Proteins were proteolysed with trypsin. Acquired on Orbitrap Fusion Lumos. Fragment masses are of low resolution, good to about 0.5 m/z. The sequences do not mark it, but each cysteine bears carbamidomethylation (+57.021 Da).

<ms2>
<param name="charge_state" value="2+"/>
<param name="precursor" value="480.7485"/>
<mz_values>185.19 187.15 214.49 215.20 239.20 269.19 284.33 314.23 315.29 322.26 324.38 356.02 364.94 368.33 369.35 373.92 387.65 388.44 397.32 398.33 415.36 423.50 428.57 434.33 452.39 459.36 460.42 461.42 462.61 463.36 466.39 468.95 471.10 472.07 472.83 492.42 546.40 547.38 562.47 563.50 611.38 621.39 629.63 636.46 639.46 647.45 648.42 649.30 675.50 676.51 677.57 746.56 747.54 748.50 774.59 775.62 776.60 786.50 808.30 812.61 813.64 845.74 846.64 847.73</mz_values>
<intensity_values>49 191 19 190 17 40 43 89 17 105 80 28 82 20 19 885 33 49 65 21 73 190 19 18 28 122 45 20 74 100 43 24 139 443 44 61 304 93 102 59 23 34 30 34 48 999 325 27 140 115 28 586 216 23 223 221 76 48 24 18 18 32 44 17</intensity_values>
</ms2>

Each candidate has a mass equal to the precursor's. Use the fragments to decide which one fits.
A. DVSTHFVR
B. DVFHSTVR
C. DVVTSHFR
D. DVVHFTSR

It's C: DVVTSHFR.

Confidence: 99%
Fragment assignments:
a2	187.15
b2	215.20
b3	314.23
y2	322.26
y5(2+)	324.38
y6-H2O(2+)	364.94
y6(2+)	373.92
b4-H2O	397.32
b4-H2O+i	398.33
b4	415.36
y7(2+)	423.50
y3	459.36
y3+i	460.42
precursor-H2O(2+)	472.07
y4	546.40
y4+i	547.38
a6	611.38
b6-H2O	621.39
b6	639.46
y5	647.45
y5+i	648.42
y6	746.56
y6+i	747.54
b7	786.50